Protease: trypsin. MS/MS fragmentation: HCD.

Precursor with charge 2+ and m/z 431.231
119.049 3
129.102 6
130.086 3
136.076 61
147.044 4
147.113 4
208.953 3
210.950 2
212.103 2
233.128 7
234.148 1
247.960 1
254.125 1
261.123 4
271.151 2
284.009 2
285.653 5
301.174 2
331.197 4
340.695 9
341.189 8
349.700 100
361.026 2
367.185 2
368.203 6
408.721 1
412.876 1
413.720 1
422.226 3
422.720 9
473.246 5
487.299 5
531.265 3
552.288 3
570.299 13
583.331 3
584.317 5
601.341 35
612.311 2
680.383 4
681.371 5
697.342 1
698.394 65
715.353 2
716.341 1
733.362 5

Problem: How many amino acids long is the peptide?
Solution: A total of 7 residues.

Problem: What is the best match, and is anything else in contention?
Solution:
1. YPNRPSK (99%)

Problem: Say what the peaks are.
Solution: y1 = 147.113 | y2 = 234.148 | y3 = 331.197 | y4 = 487.299 | y5 = 601.341 | y5++ = 301.174 | y6 = 698.394 | y6++ = 349.700 | b2 = 261.123 | b4 = 531.265 | b6 = 715.353 | y1-H2O = 129.102 | y1-NH3 = 130.086 | y5-H2O = 583.331 | y5-NH3 = 584.317 | y6-H2O = 680.383 | y6-NH3 = 681.371 | y6-H2O++ = 340.695 | y6-NH3++ = 341.189 | b6-H2O = 697.342 | a2 = 233.128 | p-H2O++ = 422.226 | p-NH3++ = 422.720 | int PN = 212.103 | int NR = 271.151 | int PNR = 368.203 | int PNRPS = 552.288 | imm(Y) = 136.076

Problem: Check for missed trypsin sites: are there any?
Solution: No.